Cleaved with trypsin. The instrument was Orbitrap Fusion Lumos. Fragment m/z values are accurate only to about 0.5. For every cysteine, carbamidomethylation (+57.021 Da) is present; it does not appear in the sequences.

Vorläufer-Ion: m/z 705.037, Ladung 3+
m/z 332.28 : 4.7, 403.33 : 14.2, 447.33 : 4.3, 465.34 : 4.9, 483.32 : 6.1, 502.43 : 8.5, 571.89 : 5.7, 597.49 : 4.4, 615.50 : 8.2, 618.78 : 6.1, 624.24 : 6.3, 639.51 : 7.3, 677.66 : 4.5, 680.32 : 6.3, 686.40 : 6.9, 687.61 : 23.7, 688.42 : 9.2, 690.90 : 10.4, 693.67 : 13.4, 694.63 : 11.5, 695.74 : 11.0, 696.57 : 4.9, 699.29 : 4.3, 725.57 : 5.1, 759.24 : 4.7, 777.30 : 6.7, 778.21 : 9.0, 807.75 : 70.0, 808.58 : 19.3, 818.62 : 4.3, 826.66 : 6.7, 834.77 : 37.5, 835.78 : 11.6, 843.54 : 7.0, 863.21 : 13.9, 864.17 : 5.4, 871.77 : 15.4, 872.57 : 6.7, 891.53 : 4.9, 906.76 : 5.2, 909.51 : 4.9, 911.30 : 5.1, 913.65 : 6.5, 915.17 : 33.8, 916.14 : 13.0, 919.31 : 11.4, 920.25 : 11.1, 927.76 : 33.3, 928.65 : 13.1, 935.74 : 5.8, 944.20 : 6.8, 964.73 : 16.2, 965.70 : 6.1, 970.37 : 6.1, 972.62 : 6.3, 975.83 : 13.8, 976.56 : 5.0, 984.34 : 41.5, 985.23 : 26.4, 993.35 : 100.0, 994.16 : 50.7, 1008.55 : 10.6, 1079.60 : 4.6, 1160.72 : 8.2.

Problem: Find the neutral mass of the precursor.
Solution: 2112.089 Da, the result of (m/z minus 1.00728) times 3.

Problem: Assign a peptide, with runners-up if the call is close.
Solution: KGVSQPQPGRENFQNWLK
Assignment confidence: 99%
Other contenders: none

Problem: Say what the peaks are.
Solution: 483.32 b5-NH3, 597.49 b6, 725.57 b7, 777.30 b14++, 807.75 y13++, 834.77 b15++, 871.77 y14++, 915.17 y15++, 927.76 b16++, 964.73 y16++, 984.34 b17++, 993.35 y17++